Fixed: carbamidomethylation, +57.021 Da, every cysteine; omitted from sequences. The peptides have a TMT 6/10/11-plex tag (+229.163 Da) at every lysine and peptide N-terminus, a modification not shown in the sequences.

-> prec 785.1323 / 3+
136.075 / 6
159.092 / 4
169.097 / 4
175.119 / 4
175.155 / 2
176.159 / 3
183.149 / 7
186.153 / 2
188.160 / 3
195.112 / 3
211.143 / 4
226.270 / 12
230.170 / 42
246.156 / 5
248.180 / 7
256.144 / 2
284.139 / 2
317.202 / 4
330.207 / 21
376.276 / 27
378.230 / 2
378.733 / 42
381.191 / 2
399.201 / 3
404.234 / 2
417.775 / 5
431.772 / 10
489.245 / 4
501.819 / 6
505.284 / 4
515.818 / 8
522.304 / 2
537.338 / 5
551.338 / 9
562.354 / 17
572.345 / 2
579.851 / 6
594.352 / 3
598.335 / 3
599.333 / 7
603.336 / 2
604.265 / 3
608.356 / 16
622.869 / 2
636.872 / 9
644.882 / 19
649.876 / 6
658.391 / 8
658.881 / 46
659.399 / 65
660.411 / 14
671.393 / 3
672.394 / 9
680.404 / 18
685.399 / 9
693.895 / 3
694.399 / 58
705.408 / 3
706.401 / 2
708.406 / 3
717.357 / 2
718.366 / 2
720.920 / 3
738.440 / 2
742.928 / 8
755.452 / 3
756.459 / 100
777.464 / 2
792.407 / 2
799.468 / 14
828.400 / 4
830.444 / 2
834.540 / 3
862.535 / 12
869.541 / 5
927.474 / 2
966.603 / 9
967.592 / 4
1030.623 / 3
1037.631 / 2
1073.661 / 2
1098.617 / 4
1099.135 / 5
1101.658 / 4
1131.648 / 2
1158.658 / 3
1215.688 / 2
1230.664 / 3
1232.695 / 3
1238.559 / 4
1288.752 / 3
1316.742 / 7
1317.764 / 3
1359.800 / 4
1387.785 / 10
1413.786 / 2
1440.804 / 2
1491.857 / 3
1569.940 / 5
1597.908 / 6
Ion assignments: y1 376.276; y2 562.354; y3 659.399; y3^2 330.207; y4 756.459; y4^2 378.733; y5 869.541; y6 966.603; y7 1037.631; y13 1491.857; b1 317.202; b2 404.234; b3 505.284; b4 862.535; b4^2 431.772; b6 1030.623; b6^2 515.818; b7 1101.658; b7^2 551.338; b8^2 579.851; b9^2 608.356; b10 1316.742; b10^2 658.881; b11 1387.785; b11^2 694.399; b12^2 742.928; b13 1597.908; b13^2 799.468; b10-H2O^2 649.876; b11-H2O^2 685.399; a4 834.540; a10 1288.752; a11 1359.800; a13 1569.940; int PA 169.097; int PL-CO 183.149; int PP 195.112; int PL 211.143; int PW-CO 256.144; int PW 284.139; int PPW 381.191; Imm-W 159.092; whole tag 230.170
Possible sequences:
- SSTKPAAGGTAPLPPWK	99%
Chemical formula: C100[13C]12H180N23[15N]3O28
Calculated mass: 2352.3774 Da
Error: -1.0 ppm
Explained intensity: 72%
Protein match: Zyxin (ZYX, Q15942)

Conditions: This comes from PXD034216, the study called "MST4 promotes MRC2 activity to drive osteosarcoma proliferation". Organism(s): Homo sapiens. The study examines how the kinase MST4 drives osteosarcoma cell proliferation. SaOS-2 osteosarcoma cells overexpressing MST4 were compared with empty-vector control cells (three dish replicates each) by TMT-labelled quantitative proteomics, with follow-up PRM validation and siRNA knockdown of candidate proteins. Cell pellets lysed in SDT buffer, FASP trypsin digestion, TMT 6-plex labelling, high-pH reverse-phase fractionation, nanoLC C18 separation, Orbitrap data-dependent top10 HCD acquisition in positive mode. Sample conditions: strain: SaOS-2; material: osteosarcoma cells; tmt mix: MST4 overexpression and empty vector control, three replicates each. For digestion, trypsin was used. These are HCD spectra acquired on Orbitrap Fusion.